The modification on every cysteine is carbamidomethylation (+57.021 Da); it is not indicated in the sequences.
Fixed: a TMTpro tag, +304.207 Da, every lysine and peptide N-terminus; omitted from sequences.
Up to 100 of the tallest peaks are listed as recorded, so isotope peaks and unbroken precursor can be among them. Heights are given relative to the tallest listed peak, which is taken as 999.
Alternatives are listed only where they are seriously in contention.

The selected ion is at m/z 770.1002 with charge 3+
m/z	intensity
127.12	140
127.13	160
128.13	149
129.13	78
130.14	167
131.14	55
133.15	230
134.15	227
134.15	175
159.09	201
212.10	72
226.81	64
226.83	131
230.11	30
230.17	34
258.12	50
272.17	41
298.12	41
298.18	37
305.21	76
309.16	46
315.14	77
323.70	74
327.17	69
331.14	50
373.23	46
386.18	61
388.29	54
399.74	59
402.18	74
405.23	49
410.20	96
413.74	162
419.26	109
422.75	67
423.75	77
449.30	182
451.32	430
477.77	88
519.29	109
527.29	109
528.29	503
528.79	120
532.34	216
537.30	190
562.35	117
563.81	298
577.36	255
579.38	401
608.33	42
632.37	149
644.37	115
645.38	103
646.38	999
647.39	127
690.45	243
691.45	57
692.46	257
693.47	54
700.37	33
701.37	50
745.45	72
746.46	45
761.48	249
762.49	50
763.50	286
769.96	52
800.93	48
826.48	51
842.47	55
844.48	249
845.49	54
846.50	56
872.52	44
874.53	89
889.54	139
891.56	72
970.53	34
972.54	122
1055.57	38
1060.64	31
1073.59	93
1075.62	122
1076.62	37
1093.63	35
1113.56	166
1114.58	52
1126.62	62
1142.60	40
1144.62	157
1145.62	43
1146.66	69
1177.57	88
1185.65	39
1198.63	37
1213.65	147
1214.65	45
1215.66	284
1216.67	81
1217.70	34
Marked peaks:
* 451.32 = y1 +K
* 579.38 = y2 +Q
* 692.46 = y3 +L
* 763.50 = y4 +A
* 891.56 = y5 +Q
* 419.26 = b1 +N
* 532.34 = b2 +I
* 646.38 = b3 +N
* 844.48 = b5 +PT
* 972.54 = b6 +Q
* 1073.59 = b7 +T
* 562.35 = y2-NH3
* 874.53 = y5-NH3
* 1217.70 = y8-H2O
* 826.48 = b5-H2O
* 1055.57 = b7-H2O
* 1142.60 = b8-H2O
* 1213.65 = b9-H2O
* 212.10 = internal-NP
* 230.11 = internal-TQ
* 258.12 = internal-AW
* 309.16 = internal-PTQ-H2O
* 315.14 = internal-WQ
* 327.17 = internal-PTQ
* 386.18 = internal-AWQ
* 159.09 = W immonium
* 305.21 = whole tag
* 127.12 = reporter
* 127.13 = reporter
* 128.13 = reporter
* 129.13 = reporter
* 130.14 = reporter
* 131.14 = reporter
* 133.15 = reporter
* 134.15 = reporter
* 134.15 = reporter
* 647.39 = b3 13C
* 693.47 = y3 13C
* 845.49 = b5 13C
* 846.50 = b5 13C2
* 1214.65 = b9-H2O 13C
Interpretation: NINPTQTSAWQALQK
Reliability: 98%
Elemental formula: C90[13C]14H168N24[15N]4O30 | Calculated monoisotopic mass: 2307.2832 Da | Mass error: -1.9 ppm | Bond coverage: 11 of 14 | Measured neutral mass: 2307.279 Da | Order taken from the database: P4-T5, S8-W10

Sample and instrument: Cleaved with trypsin. Instrument used: Orbitrap Fusion Lumos.